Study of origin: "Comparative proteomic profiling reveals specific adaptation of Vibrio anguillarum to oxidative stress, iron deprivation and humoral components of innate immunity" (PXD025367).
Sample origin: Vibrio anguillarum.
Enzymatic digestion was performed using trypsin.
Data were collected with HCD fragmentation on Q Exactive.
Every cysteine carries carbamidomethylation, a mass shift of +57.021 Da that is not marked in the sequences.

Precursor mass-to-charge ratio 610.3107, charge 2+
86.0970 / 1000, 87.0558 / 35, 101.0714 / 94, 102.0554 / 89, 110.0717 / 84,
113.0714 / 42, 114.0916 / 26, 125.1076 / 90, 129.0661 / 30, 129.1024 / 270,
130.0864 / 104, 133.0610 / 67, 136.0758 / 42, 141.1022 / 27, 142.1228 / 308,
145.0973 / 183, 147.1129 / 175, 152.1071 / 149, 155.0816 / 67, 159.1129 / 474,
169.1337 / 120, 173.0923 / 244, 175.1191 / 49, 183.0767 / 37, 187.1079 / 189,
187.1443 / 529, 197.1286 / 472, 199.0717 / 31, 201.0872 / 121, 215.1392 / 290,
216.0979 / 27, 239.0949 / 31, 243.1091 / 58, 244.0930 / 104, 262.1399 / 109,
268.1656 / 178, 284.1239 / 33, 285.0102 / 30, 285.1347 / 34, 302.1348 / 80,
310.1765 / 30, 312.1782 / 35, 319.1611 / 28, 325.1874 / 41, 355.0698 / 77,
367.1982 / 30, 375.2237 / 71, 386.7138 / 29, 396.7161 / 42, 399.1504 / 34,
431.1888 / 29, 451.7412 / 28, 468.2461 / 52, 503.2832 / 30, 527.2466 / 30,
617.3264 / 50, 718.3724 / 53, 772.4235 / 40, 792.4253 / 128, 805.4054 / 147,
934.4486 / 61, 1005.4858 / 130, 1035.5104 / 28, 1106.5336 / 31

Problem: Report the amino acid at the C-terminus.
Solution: The residue is lysine (K).

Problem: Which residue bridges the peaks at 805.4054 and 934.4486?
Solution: The distance between the peaks is 129.0432, which fits the residue mass of glutamate (E), 129.0426.

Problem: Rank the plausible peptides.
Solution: LTAESTNQLDK
Reliability: confident

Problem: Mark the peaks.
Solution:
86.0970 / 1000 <imm(L/I)>, 87.0558 / 35 <imm(N)>, 101.0714 / 94 <imm(Q)>, 102.0554 / 89 <imm(E)>, 110.0717 / 84 <?>,
113.0714 / 42 <?>, 114.0916 / 26 <?>, 125.1076 / 90 <?>, 129.0661 / 30 <?>, 129.1024 / 270 <y1-H2O>,
130.0864 / 104 <y1-NH3>, 133.0610 / 67 <?>, 136.0758 / 42 <?>, 141.1022 / 27 <?>, 142.1228 / 308 <?>,
145.0973 / 183 <TA-CO internal>, 147.1129 / 175 <y1>, 152.1071 / 149 <?>, 155.0816 / 67 <TA-H2O internal>, 159.1129 / 474 <?>,
169.1337 / 120 <?>, 173.0923 / 244 <TA internal>, 175.1191 / 49 <?>, 183.0767 / 37 <AE-H2O internal>, 187.1079 / 189 <?>,
187.1443 / 529 <a2>, 197.1286 / 472 <b2-H2O>, 199.0717 / 31 <?>, 201.0872 / 121 <AE internal>, 215.1392 / 290 <b2>,
216.0979 / 27 <TN internal>, 239.0949 / 31 <?>, 243.1091 / 58 <NQ internal>, 244.0930 / 104 <?>, 262.1399 / 109 <y2>,
268.1656 / 178 <b3-H2O>, 284.1239 / 33 <TAE-H2O internal>, 285.0102 / 30 <?>, 285.1347 / 34 <?>, 302.1348 / 80 <TAE internal>,
310.1765 / 30 <?>, 312.1782 / 35 <?>, 319.1611 / 28 <?>, 325.1874 / 41 <?>, 355.0698 / 77 <?>,
367.1982 / 30 <?>, 375.2237 / 71 <y3>, 386.7138 / 29 <?>, 396.7161 / 42 <?>, 399.1504 / 34 <?>,
431.1888 / 29 <STNQ internal>, 451.7412 / 28 <?>, 468.2461 / 52 <?>, 503.2832 / 30 <y4>, 527.2466 / 30 <?>,
617.3264 / 50 <y5>, 718.3724 / 53 <y6>, 772.4235 / 40 <?>, 792.4253 / 128 <?>, 805.4054 / 147 <y7>,
934.4486 / 61 <y8>, 1005.4858 / 130 <y9>, 1035.5104 / 28 <?>, 1106.5336 / 31 <y10>

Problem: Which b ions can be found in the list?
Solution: b2.

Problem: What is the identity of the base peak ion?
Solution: That peak, m/z 86.0970, is imm(L/I): the immonium ion of leucine or isoleucine.